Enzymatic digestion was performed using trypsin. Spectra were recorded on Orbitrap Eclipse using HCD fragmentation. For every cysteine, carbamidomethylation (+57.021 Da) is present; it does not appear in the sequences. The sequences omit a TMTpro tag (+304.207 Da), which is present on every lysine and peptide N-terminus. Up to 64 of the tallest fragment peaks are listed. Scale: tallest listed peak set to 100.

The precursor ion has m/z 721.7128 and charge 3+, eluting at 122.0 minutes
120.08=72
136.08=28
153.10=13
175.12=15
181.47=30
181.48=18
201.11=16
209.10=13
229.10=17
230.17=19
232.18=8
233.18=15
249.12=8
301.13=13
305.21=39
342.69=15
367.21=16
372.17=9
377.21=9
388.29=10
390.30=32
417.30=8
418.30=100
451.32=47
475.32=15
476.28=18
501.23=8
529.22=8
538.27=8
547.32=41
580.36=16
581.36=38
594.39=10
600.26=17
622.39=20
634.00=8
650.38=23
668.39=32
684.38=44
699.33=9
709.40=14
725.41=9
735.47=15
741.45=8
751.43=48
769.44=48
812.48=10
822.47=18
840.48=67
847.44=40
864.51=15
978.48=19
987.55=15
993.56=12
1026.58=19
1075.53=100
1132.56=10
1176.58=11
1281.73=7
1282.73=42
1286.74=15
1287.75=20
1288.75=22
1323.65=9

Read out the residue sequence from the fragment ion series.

The precursor is at m/z 721.7128, its charge is 3+, and its neutral mass is 2162.117 Da.

From the C-terminus, the y series, with water plus one proton (19.018) as its origin:
y1 175.12: +156.10 = R
y3 377.21: +202.09 = a gap, perhaps A + M, or T + T
y4 476.28: +99.07 = V
y5 547.32: +71.04 = A
y6 684.38: +137.06 = H
y7 847.44: +163.06 = Y
y8 978.48: +131.04 = M
y9 1075.53: +97.05 = P
y10 1176.58: +101.05 = T
y11 1323.65: +147.07 = F
From the last y ion up to MH+: 839.47 = a gap that this step does not resolve

From the N-terminus, the b series, with one proton (1.007) as its origin:
b1 418.30: +417.29 = L/I with the terminal +304.21
b2 581.36: +163.06 = Y
b3 668.39: +87.03 = S
b4 769.44: +101.05 = T
b5 840.48: +71.04 = A
b6 987.55: +147.07 = F

That gives LYSTAFTPMYHAV[202.09 Da]R; these steps do not settle the rest. Read L as L or I.

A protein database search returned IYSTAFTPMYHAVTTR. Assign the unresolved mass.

TT weighs 202.095, for the gap of 202.09.
Total: 2162.116 Da calculated, 2162.117 Da from the precursor.

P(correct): 99%
Annotated peaks: 418.30 = b1 | 1075.53 = y9 | 120.08 = Imm-F | 840.48 = b5 | 751.43 = b4-H2O | 769.44 = b4 | 684.38 = y6 | 547.32 = y5 | 847.44 = y7 | 305.21 = whole tag | 581.36 = b2 | 668.39 = b3 | 390.30 = a1 | 136.08 = Imm-Y | 650.38 = b3-H2O | 978.48 = y8 | 822.47 = b5-H2O | 476.28 = y4 | 229.10 = int. PM | 600.26 = int. PMYHA | 201.11 = int. PM-CO | 175.12 = y1 | 342.69 = y6++ | 987.55 = b6 | 209.10 = int. HA | 301.13 = int. YH | 1176.58 = y10 | 812.48 = a5 | 377.21 = y3 | 699.33 = int. PMYHAV | 1323.65 = y11 | 372.17 = int. YHA | 538.27 = y9++ | 249.12 = int. FT | 529.22 = int. PMYH | 741.45 = a4
Probable co-eluting peptide: LGFLEEK, 2+, precursor 722.44. Ions: 451.32 = y1 | 475.32 = b2 | 580.36 = y2 | 622.39 = b3 | 709.40 = y3 | 735.47 = b4 | 864.51 = b5 | 993.56 = b6 | 1026.58 = y6